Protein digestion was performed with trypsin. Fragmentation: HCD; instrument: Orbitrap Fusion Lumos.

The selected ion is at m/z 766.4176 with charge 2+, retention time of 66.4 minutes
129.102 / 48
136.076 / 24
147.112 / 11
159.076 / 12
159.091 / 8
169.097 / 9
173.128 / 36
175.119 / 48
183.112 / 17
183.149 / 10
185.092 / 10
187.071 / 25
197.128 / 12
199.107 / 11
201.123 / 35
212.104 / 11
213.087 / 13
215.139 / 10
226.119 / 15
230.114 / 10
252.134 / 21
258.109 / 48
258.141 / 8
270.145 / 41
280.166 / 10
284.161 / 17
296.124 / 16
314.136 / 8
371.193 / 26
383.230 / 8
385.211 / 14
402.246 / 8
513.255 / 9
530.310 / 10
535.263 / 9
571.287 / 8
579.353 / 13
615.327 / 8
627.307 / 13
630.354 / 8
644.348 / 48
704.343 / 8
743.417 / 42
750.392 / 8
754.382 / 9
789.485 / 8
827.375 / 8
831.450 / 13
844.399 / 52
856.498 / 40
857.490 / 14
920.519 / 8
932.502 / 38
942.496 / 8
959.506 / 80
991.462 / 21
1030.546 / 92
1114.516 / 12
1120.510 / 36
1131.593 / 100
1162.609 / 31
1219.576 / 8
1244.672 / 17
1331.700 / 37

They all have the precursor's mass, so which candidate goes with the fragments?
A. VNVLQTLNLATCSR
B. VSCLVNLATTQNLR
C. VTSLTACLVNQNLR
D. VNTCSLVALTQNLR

C fits best. Matched b and y ion counts: 1 for A, 4 for B, 12 for C and 3 for D.

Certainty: very strong, 99%
Peak identities: 173.13: a2, 175.12: y1, 183.11: b2-18, 197.13: int. LT-18, 201.12: b2, 215.14: int. LT, 270.15: b3-18, 383.23: b4-18, 402.25: y3, 530.31: y4, 644.35: y5, 743.42: y6, 856.50: y7, 959.51: y8, 1030.55: y9, 1131.59: y10, 1244.67: y11, 1331.70: y12